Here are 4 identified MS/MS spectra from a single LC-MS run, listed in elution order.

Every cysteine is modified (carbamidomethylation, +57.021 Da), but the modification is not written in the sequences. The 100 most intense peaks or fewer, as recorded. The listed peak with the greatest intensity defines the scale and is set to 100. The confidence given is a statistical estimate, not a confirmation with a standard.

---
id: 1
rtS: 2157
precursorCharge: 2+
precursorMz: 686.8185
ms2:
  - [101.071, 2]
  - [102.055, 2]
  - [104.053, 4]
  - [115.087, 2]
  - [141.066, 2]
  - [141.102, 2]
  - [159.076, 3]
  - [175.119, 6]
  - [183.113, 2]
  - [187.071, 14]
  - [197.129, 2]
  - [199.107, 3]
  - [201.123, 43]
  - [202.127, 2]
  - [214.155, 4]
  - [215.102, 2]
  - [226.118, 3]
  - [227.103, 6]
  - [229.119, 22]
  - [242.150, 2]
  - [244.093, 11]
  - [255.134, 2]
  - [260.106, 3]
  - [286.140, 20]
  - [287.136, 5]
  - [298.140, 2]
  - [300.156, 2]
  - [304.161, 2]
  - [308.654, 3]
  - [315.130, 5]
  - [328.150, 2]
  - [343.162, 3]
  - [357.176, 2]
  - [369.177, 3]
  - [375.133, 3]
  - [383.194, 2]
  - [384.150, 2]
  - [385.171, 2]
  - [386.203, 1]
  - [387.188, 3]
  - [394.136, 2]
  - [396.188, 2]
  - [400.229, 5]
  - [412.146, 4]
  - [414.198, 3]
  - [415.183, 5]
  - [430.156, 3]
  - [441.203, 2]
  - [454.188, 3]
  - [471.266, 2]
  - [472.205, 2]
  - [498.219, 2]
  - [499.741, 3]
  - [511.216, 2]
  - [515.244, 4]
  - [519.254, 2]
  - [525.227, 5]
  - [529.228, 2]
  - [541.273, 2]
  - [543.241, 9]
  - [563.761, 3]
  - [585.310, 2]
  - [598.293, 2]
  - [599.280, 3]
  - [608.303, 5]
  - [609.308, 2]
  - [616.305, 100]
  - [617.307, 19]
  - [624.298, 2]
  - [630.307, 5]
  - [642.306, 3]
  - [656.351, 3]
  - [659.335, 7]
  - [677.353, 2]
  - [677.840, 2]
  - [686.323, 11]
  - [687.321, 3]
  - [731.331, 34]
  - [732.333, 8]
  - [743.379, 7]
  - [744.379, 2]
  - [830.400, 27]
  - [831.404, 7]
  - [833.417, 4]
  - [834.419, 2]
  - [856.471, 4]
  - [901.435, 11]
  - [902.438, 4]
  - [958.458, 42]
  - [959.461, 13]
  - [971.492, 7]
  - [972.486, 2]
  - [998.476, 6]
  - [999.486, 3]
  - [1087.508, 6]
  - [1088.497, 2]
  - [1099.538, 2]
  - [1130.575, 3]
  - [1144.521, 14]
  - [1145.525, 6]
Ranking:
1) DLGEGSVDPAQER (confidence 99%)
Measured neutral mass: 1371.622 Da
Ion assignments: 101.071 = imm(Q), 102.055 = imm(E), 175.119 = y1, 201.123 = a2, 202.127 = a2 iso1, 229.119 = b2, 244.093 = internal-GEG, 286.140 = b3, 287.136 = y2-NH3, 300.156 = internal-LGE, 304.161 = y2, 357.176 = internal-LGEG, 383.194 = internal-VDPA, 387.188 = a4, 415.183 = b4, 454.188 = b5-H2O, 472.205 = b5, 563.761 = y11-H2O++, 901.435 = y8, 902.438 = y8 iso1, 958.458 = y9, 959.461 = y9 iso1, 1087.508 = y10, 1144.521 = y11, 1145.525 = y11 iso1

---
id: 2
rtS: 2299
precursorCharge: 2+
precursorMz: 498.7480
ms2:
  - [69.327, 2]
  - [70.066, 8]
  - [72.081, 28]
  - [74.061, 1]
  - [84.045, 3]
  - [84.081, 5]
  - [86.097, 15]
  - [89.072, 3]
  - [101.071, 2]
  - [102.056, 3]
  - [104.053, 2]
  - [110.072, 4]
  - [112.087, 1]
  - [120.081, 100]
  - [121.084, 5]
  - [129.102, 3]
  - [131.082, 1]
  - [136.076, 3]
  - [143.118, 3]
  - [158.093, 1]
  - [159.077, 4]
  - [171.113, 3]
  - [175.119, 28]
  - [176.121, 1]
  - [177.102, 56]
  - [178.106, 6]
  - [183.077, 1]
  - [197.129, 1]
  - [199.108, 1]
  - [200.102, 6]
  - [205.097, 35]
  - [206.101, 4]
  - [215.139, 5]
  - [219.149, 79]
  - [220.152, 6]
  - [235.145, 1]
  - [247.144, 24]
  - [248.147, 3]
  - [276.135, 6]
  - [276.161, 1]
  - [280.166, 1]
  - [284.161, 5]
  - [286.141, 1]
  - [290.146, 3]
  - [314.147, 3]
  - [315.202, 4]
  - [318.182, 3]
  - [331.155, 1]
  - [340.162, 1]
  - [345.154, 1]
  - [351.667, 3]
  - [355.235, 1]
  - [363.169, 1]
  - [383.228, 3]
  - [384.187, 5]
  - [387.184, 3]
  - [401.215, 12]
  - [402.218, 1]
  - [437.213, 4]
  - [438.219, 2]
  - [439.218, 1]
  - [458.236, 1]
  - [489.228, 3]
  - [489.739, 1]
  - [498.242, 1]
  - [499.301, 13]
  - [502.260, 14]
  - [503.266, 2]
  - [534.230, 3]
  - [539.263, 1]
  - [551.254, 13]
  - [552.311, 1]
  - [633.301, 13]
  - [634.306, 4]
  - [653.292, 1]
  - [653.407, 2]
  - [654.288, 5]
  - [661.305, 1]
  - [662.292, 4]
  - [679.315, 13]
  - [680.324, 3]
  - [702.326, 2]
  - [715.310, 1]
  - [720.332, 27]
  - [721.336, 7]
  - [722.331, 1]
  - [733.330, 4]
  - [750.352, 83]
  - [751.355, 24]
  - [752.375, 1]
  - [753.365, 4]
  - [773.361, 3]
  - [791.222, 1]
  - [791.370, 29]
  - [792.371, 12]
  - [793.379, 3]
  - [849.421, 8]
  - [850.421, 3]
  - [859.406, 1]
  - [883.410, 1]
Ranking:
1) FVAQNFDR (confidence 99%)
Measured neutral mass: 995.481 Da
Ion assignments: 72.081 = imm(V), 84.045 = imm(Q-NH3), 101.071 = imm(Q), 112.087 = imm(R-NH3), 120.081 = imm(F), 121.084 = imm(F) iso1, 143.118 = internal-VA-CO, 158.093 = y1-NH3, 171.113 = internal-VA, 175.119 = y1, 176.121 = y1 iso1, 200.102 = internal-AQ, 219.149 = a2, 220.152 = a2 iso1, 247.144 = b2, 248.147 = b2 iso1, 276.135 = y4++, 290.146 = y2, 314.147 = internal-AQN, 318.182 = b3, 331.155 = y5-H2O++, 340.162 = y5++, 437.213 = y3, 438.219 = y3 iso1, 439.218 = y3 iso2, 489.739 = precursor-H2O++, 534.230 = y4-NH3, 551.254 = y4, 661.305 = y5-H2O, 662.292 = y5-NH3, 679.315 = y5, 680.324 = y5 iso1, 733.330 = y6-NH3, 750.352 = y6, 751.355 = y6 iso1, 849.421 = y7, 850.421 = y7 iso1
Probable co-eluting peptide: GFASMTPER [z=2] - 205.097 = b2, 363.169 = b4, 401.215 = y3, 502.260 = y4, 633.301 = y5, 720.332 = y6, 791.370 = y7

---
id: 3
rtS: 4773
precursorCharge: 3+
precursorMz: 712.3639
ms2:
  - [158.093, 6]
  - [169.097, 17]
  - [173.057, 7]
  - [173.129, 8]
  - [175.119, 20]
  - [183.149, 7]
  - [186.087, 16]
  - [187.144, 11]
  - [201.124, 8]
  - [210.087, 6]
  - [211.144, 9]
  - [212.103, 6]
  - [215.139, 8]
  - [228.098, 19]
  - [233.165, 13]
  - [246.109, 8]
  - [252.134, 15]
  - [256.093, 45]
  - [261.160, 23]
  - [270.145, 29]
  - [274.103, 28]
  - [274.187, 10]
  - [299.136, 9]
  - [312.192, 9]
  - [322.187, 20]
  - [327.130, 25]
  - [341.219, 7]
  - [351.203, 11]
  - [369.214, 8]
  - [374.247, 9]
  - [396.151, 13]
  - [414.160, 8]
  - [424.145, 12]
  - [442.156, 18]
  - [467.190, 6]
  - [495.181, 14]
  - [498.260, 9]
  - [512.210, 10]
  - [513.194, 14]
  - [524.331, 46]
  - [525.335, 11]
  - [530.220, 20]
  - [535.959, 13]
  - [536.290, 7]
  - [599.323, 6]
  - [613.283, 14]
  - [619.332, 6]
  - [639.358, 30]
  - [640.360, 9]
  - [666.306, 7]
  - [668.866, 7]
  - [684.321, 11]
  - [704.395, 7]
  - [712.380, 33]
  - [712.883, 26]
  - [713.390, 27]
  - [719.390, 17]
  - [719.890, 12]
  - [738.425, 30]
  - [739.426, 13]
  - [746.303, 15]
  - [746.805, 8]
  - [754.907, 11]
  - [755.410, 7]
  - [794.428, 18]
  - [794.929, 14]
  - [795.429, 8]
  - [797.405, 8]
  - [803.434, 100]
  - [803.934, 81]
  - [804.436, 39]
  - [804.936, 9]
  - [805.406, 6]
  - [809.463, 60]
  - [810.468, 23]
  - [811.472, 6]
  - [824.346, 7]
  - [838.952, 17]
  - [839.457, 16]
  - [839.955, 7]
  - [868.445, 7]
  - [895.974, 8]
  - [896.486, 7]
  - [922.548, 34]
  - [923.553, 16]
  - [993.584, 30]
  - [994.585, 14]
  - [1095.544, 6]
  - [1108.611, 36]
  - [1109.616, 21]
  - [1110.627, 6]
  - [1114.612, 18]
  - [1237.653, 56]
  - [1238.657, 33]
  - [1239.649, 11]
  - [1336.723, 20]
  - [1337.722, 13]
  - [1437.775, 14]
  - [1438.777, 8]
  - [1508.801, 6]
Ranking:
1) DGTANAPATVEDALAVDHIVR (confidence 99%)
Measured neutral mass: 2134.070 Da
Ion assignments: 158.093 = y1-NH3, 169.097 = internal-AP, 173.057 = b2, 173.129 = internal-TV-CO, 175.119 = y1, 186.087 = internal-AN, 201.124 = internal-TV, 246.109 = a3, 252.134 = internal-PAT-H2O, 256.093 = b3-H2O, 270.145 = internal-PAT, 274.103 = b3, 274.187 = y2, 327.130 = b4-H2O, 369.214 = internal-PATV, 442.156 = b5-NH3, 512.210 = b6-H2O, 513.194 = b6-NH3, 524.331 = y4, 525.335 = y4 iso1, 530.220 = b6, 613.283 = internal-PATVED, 619.332 = y11++, 639.358 = y5, 640.360 = y5 iso1, 668.866 = y12++, 719.390 = y13++, 719.890 = y13++ iso1, 738.425 = y6, 739.426 = y6 iso1, 754.907 = y14++, 755.410 = y14++ iso1, 794.428 = y15-H2O++, 794.929 = y15-H2O++ iso1, 795.429 = y15-H2O++ iso2, 803.434 = y15++, 803.934 = y15++ iso1, 804.436 = y15++ iso2, 804.936 = y15++ iso3, 809.463 = y7, 810.468 = y7 iso1, 811.472 = y7 iso2, 838.952 = y16++, 839.457 = y16++ iso1, 839.955 = y16++ iso2, 895.974 = y17++, 922.548 = y8, 923.553 = y8 iso1, 993.584 = y9, 994.585 = y9 iso1, 1108.611 = y10, 1109.616 = y10 iso1, 1110.627 = y10 iso2, 1237.653 = y11, 1238.657 = y11 iso1, 1336.723 = y12, 1337.722 = y12 iso1, 1437.775 = y13, 1438.777 = y13 iso1, 1508.801 = y14

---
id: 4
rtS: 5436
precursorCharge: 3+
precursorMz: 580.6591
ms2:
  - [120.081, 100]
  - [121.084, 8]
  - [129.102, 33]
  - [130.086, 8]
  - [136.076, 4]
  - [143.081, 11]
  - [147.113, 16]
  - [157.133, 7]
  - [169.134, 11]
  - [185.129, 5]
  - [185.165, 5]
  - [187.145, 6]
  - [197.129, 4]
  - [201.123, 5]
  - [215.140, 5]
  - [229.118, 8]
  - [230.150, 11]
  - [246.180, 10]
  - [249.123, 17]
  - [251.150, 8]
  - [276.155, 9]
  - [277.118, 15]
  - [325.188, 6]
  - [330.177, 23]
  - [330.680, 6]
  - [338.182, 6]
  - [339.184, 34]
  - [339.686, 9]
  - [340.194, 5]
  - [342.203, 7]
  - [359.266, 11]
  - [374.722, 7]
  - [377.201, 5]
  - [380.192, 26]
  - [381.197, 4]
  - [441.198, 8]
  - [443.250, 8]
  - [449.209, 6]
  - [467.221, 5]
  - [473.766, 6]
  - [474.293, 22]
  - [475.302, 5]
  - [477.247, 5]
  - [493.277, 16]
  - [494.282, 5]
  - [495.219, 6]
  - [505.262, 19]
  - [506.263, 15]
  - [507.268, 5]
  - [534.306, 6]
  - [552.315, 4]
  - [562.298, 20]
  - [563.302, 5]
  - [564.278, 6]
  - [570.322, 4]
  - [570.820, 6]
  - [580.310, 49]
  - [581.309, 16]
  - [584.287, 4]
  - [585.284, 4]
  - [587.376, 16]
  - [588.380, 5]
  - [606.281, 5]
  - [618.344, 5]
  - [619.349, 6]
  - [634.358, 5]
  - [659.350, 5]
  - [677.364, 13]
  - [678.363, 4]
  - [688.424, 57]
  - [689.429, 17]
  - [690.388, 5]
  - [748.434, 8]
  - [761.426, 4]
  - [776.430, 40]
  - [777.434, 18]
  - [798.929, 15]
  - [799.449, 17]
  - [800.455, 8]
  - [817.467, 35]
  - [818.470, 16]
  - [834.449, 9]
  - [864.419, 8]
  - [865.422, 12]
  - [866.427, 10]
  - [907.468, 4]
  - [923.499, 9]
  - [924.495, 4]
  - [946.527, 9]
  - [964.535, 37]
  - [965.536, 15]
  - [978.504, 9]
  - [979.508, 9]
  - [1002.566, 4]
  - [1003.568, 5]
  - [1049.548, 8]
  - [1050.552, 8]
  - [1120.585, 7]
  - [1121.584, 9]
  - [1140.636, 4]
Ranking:
1) IEHLSPVFETIDLVK (confidence 99%)
Measured neutral mass: 1738.955 Da
Ion assignments: 120.081 = imm(F), 121.084 = imm(F) iso1, 129.102 = y1-H2O, 130.086 = y1-NH3, 147.113 = y1, 169.134 = internal-PV-CO, 197.129 = internal-PV, 201.123 = internal-LS, 215.140 = a2, 229.118 = internal-ID, 246.180 = y2, 249.123 = internal-FE-CO, 251.150 = internal-HL, 277.118 = internal-FE, 330.177 = b6-H2O++, 330.680 = b6-H2O++ iso1, 338.182 = internal-HLS, 339.184 = b6++, 339.686 = b6++ iso1, 342.203 = internal-IDL, 359.266 = y3, 380.192 = b3, 381.197 = b3 iso1, 443.250 = internal-TIDL, 473.766 = y8-H2O++, 474.293 = y4, 493.277 = b4, 494.282 = b4 iso1, 562.298 = b5-H2O, 563.302 = b5-H2O iso1, 587.376 = y5, 588.380 = y5 iso1, 659.350 = b6-H2O, 677.364 = b6, 678.363 = b6 iso1, 688.424 = y6, 689.429 = y6 iso1, 748.434 = a7, 776.430 = b7, 777.434 = b7 iso1, 799.449 = y7-H2O, 800.455 = y7-H2O iso1, 817.467 = y7, 818.470 = y7 iso1, 923.499 = b8, 924.495 = b8 iso1, 946.527 = y8-H2O, 964.535 = y8, 965.536 = y8 iso1

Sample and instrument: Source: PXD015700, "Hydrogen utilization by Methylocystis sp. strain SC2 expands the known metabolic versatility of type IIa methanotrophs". The sample analysed here came from Methylocystis hydrogenophila. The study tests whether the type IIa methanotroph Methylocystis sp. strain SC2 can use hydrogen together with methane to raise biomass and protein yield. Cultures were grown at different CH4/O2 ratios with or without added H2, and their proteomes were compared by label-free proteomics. Experimental condition: strain: SC2; material: cells. Proteolysis: trypsin. Data acquired on Q Exactive.